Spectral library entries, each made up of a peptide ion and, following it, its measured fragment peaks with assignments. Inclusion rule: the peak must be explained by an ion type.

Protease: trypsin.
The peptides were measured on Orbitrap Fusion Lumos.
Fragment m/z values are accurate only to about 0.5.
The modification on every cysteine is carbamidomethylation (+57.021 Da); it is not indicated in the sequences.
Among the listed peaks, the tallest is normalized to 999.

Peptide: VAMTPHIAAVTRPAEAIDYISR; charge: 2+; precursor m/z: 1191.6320
110.12 [65] "imm H"
136.14 [57] "imm Y"
171.15 [61] "b2"
175.26 [289] "y1"
245.07 [80] "y2-NH3"
262.18 [81] "y2"
358.25 [72] "y3-NH3"
403.36 [44] "b4"
500.20 [64] "b5"
521.23 [46] "y4-NH3"
538.33 [999] "y4"
539.30 [393] "y4 M+1"
619.30 [51] "b6-H2O"
637.32 [102] "b6"
653.36 [45] "y5"
722.45 [100] "a7"
733.38 [51] "b7-NH3"
750.32 [48] "b7"
821.46 [133] "b8"
837.56 [180] "y7"
892.56 [49] "b9"
990.97 [164] "y18++"
1134.52 [71] "y10"
Assignment confidence: 99%

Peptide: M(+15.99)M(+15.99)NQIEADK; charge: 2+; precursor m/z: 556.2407
129.19 [386] "y1-H2O"
147.17 [586] "y1"
262.21 [684] "y2"
295.25 [393] "b2"
333.33 [866] "y3"
444.31 [330] "y4-H2O"
462.31 [999] "y4"
537.25 [296] "b4"
547.50 [146] "p-H2O++"
575.37 [568] "y5"
703.40 [393] "y6"
817.45 [929] "y7"
Assignment confidence: 99%

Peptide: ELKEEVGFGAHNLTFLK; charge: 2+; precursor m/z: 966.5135
110.15 [129] "imm H"
129.13 [999] "y1-H2O"
147.15 [159] "y1"
215.23 [201] "a2"
242.18 [219] "y2-H2O"
260.31 [204] "y2"
343.33 [95] "a3"
353.19 [145] "b3-H2O"
371.33 [138] "b3"
407.39 [252] "y3"
482.31 [306] "b4-H2O"
500.35 [307] "b4"
508.40 [199] "y4"
611.31 [195] "b5-H2O"
621.37 [113] "y5"
629.36 [243] "b5"
710.43 [111] "b6-H2O"
728.46 [151] "b6"
735.38 [146] "y6"
845.50 [227] "y15++"
872.50 [169] "y7"
943.58 [117] "y8"
957.65 [455] "p-H2O++"
1000.54 [286] "y9"
1147.61 [127] "y10"
1204.62 [492] "y11"
1205.74 [111] "y11 M+1"
1303.73 [157] "y12"
Assignment confidence: 99%

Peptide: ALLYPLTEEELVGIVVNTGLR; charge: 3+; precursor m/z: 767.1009
136.10 [300] "imm Y"
157.05 [308] "a2 or y1-H2O"
175.20 [217] "y1"
185.13 [527] "b2"
270.21 [162] "a3 or y2-H2O"
288.26 [186] "y2"
298.22 [528] "b3"
345.25 [132] "y3"
461.27 [158] "b4"
560.28 [376] "y5"
659.37 [716] "y6"
660.34 [130] "y6 M+1"
677.34 [193] "b12-H2O++"
758.45 [712] "y7"
871.51 [192] "y8"
928.54 [999] "y9"
1027.67 [242] "y10"
1159.50 [136] "b10"
Assignment confidence: 99%

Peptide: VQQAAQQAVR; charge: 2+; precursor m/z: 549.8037
175.14 [198] "y1"
200.16 [114] "a2"
211.10 [250] "b2-NH3"
228.11 [611] "b2"
257.11 [86] "y2-NH3"
274.31 [57] "y2"
345.20 [74] "y3"
356.28 [175] "b3"
427.31 [272] "b4"
473.26 [159] "y4"
500.33 [210] "y9++"
540.94 [431] "p-H2O++"
584.28 [74] "y5-NH3"
601.40 [170] "y5"
672.34 [476] "y6"
673.38 [72] "y6 M+1"
743.40 [574] "y7"
744.54 [81] "y7 M+1"
854.45 [140] "y8-NH3"
871.50 [999] "y8"
872.58 [158] "y8 M+1"
999.52 [79] "y9"
Assignment confidence: 99%